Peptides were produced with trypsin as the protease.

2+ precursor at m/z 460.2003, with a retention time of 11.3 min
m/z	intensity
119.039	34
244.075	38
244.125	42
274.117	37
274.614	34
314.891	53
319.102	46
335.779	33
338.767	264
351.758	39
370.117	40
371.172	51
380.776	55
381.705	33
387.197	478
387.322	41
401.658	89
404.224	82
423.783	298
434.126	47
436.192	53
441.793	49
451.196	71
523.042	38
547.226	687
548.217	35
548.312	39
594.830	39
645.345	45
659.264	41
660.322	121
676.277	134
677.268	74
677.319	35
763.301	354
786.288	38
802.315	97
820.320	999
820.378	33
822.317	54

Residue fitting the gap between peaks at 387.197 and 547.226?
With a residue mass of 160.031, cysteine (C) with carbamidomethylation matches the gap of 160.029.

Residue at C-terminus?
That is arginine (R).

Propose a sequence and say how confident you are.
VGSEC[+57.0215]PDR
Confidence in the match: almost certain

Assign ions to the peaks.
244.125 is b3; 274.117 is y4 2+; 387.197 is y3; 401.658 is y7-H2O 2+; 451.196 is precursor-H2O 2+; 547.226 is y4; 676.277 is y5; 763.301 is y6; 802.315 is y7-H2O; 820.320 is y7

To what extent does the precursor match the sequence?
The computed m/z is 460.2005; the error is therefore -0.5 ppm.

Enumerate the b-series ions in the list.
b3.

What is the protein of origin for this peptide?
Isoform 3 of Polyadenylate-binding protein 4 (PABPC4, Q13310-3), residues 484 to 491.

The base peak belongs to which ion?
m/z 820.320 corresponds to y7, i.e. the last 7 residues (GSECPDR), charge 1+.